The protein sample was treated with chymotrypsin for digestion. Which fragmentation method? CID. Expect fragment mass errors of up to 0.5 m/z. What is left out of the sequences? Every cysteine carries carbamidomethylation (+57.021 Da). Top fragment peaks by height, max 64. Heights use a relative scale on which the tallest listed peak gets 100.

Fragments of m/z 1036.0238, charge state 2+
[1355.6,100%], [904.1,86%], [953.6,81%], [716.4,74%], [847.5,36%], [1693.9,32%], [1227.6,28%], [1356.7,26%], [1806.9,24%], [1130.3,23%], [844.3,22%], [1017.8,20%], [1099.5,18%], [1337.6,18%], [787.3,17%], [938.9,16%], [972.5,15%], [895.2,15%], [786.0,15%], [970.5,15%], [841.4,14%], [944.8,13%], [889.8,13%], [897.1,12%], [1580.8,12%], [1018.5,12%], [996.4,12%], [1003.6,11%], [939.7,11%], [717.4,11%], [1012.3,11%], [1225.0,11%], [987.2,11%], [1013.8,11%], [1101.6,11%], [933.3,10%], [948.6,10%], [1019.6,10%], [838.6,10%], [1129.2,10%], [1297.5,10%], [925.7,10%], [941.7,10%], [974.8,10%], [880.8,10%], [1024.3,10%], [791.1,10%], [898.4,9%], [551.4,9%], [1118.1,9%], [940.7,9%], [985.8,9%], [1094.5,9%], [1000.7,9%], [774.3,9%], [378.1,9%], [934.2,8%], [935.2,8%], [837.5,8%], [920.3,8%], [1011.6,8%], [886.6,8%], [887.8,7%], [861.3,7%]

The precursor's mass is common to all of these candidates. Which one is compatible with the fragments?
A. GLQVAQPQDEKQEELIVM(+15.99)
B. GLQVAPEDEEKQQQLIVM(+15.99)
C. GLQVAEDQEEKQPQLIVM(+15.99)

Choose C, GLQVAEDQEEKQPQLIVM(+15.99). Matched ions (b and y): 10 for A, 12 for B and 20 for C.

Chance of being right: 0.99
Peak labels:
* 378.1 = y3
* 551.4 = y9++
* 716.4 = y6
* 717.4 = y6 isotope
* 791.1 = b14++
* 837.5 = y14++
* 841.4 = b8
* 847.5 = b15++
* 904.1 = b16++
* 953.6 = b17++
* 970.5 = b9
* 972.5 = y8
* 1099.5 = b10
* 1101.6 = y9
* 1227.6 = b11
* 1337.6 = b12-H2O
* 1355.6 = b12
* 1356.7 = b12 isotope
* 1580.8 = b14
* 1693.9 = b15
* 1806.9 = b16